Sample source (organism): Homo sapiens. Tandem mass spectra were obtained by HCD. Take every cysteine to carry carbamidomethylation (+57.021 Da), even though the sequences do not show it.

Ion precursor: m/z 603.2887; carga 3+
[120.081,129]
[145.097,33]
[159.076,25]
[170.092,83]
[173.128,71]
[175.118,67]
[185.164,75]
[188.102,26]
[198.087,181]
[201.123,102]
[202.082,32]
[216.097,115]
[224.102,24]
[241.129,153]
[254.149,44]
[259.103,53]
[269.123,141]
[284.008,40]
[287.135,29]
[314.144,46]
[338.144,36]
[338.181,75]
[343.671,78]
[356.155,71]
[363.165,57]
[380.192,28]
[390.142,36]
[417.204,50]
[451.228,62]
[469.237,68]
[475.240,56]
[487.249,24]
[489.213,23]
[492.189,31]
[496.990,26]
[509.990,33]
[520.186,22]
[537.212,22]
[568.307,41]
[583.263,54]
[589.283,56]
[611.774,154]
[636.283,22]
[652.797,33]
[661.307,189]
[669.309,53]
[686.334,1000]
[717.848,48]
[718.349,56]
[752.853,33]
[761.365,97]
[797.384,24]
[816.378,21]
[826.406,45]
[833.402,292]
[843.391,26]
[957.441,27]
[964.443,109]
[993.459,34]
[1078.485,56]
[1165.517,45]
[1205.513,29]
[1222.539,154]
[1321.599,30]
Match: GGTASLVGSNMFPNHYR - 99%
Chemical formula: C78H118N24O24S
Error: -1.6 ppm
Explained intensity: 81%
Backbone bonds with an ion: 14 of 16
From protein: Transcription factor RelB (RELB, Q01201)
Measured neutral mass: 1806.844 Da
Interpreted peaks:
mz,ion
175.118,y1
338.181,y2
475.240,y3
589.283,y4
686.334,y5
343.671,y5^2+
833.402,y6
417.204,y6^2+
964.443,y7
1078.485,y8
1165.517,y9
583.263,y9^2+
1222.539,y10
611.774,y10^2+
1321.599,y11
661.307,y11^2+
717.848,y12^2+
761.365,y13^2+
216.097,b3
287.135,b4
487.249,b6
669.309,y5-NH3
816.378,y6-NH3
1205.513,y10-NH3
652.797,y11-NH3^2+
752.853,y13-NH3^2+
198.087,b3-H2O
269.123,b4-H2O
356.155,b5-H2O
469.237,b6-H2O
568.307,b7-H2O
826.406,b10-H2O
957.441,b11-H2O
188.102,a3
159.076,int GT
173.128,int SL-CO
201.123,int SL
202.082,int SN
259.103,int GSN
390.142,int GSNM
120.081,imm(F)
718.349,y12^2+ isotope